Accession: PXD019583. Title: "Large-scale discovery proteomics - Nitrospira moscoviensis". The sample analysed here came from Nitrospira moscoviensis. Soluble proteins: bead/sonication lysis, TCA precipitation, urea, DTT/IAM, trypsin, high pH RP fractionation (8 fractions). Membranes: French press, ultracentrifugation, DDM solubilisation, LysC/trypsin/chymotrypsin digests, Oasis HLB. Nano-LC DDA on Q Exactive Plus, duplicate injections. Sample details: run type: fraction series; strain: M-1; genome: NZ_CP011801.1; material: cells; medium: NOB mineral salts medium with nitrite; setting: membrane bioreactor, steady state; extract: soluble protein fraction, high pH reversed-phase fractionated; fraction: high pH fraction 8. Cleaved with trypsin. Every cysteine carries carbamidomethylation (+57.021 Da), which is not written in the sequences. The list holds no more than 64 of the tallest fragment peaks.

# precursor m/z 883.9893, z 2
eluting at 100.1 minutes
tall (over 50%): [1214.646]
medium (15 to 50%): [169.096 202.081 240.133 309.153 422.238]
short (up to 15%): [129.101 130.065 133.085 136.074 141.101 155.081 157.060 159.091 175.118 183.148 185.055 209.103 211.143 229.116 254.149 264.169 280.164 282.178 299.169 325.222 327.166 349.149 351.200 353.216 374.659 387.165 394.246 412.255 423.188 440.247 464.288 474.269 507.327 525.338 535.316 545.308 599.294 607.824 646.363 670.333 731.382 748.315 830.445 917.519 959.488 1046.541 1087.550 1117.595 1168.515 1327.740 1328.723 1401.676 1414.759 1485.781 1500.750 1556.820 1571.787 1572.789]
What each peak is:
m/z 141.10: internal PA-CO
m/z 159.09: Imm-W
m/z 169.10: internal PA
m/z 175.12: y1+
m/z 183.15: a2+
m/z 211.14: b2+
m/z 240.13: internal PAA
m/z 264.17: b3-H2O+
m/z 282.18: b3+
m/z 325.22: a4+
m/z 327.17: internal PAAS
m/z 353.22: b4+
m/z 412.26: a5+
m/z 422.24: b5-H2O+
m/z 440.25: b5+
m/z 535.32: b6-H2O+
m/z 545.31: y4+
m/z 607.82: y11++
m/z 646.36: y5+
m/z 917.52: y8+
m/z 1046.54: y9+
m/z 1117.60: y10+
m/z 1214.65: y11+
m/z 1327.74: y12+
m/z 1414.76: y13+
m/z 1485.78: y14+
m/z 1556.82: y15+
Sequence: LPAASLPAESAITAWLR
Conf.: firm, 99%
Mods: none; Explained intensity: 59%; Bond coverage: 11 of 16; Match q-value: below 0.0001; Source protein: Tetratricopeptide repeat protein (NITMOv2_1818, A0A0K2GBB6); Position in protein: 173-189; Taxon: Nitrospira moscoviensis; Neutral mass: 1765.964 Da; Order not shown by the fragments: L1-P2, S10-I12, A14-L16
Further peaks fit a co-eluting peptide: SNFMAYNIHAVWQQEVWAAVER/3 at m/z 883.76, with b2+ 202.08, b3+ 349.15, y6+ 731.38, y7+ 830.45, y8+ 959.49, y9+ 1087.55, y11+ 1401.68, y12+ 1500.75, y13+ 1571.79